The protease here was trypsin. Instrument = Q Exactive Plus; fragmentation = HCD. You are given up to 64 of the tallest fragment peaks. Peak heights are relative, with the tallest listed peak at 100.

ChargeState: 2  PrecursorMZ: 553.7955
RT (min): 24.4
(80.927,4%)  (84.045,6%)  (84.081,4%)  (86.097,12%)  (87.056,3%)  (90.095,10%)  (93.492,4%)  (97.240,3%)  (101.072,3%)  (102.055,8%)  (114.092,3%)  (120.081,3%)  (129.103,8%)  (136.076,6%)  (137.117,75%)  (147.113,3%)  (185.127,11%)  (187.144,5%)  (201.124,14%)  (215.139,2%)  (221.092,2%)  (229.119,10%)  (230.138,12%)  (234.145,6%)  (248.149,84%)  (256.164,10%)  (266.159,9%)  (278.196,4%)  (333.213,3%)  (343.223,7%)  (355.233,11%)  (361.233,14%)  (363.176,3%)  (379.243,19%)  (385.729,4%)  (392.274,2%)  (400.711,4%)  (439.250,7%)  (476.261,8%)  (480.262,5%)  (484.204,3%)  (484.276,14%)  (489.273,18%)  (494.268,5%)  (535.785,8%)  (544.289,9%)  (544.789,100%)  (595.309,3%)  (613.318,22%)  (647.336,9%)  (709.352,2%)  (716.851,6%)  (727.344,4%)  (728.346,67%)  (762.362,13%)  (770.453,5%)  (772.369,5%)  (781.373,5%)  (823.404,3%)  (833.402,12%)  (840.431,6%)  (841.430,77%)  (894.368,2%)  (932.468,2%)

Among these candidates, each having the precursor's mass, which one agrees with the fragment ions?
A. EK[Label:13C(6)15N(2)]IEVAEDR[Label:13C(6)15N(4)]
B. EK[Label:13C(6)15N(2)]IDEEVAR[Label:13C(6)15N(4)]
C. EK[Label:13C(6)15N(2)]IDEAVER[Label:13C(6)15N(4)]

B
Counting the matched b and y ions gives 6 for A, 11 for B and 9 for C.

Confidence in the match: 99%
Peak labels: E-H2O immonium at 84.045, L/I immonium at 86.097, a1 at 102.055, y1 at 185.127, int. ID-CO at 201.124, int. ID at 229.119, b2-H2O at 248.149, y2 at 256.164, b2 at 266.159, y3 at 355.233, b3-H2O at 361.233, b3 at 379.243, b4-H2O at 476.261, y4 at 484.276, y8++ at 489.273, b4 at 494.268, parent-H2O++ at 544.789, y5-H2O at 595.309, y5 at 613.318, y6 at 728.346, y7 at 841.430